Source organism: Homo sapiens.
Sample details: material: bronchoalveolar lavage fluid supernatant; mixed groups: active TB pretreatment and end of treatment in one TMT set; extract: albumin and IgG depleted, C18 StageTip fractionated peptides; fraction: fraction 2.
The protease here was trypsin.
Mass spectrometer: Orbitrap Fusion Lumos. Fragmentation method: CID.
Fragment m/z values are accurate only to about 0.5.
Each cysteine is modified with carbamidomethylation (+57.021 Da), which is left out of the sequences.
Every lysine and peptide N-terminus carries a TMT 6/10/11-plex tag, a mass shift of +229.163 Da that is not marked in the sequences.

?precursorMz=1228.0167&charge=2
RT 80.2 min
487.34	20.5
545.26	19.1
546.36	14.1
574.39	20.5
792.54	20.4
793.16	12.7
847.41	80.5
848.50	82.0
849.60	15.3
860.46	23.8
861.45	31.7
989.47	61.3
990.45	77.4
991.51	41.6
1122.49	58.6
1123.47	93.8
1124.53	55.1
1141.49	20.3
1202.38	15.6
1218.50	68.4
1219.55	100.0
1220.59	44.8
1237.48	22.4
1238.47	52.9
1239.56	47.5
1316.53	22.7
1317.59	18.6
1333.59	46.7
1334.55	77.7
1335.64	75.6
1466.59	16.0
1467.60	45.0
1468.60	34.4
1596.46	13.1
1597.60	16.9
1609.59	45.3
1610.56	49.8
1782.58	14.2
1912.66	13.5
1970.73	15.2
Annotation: y4 = 545.26 | y6 = 860.46 | y7 = 989.47 | y10 = 1218.50 | y11 = 1333.59 | b2 = 487.34 | b3 = 574.39 | b6 = 847.41 | b8 = 1122.49 | b9 = 1237.48 | b12 = 1466.59 | y11-NH3 = 1316.53 | b11-NH3 = 1334.55 | y11-NH3 isotope = 1317.59 | b11-NH3 isotope = 1335.64
Peptide: AWSTGDCDN(+0.98)GGDEWEQEIR
Match probability: 90%
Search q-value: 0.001
Protein match: Serine/threonine-protein phosphatase CPPED1 (CPPED1, Q9BRF8)
Residues the ladder does not order: A1-W2, T4-D6, C7-D8, G10-D12, W14-E15, Q16-R19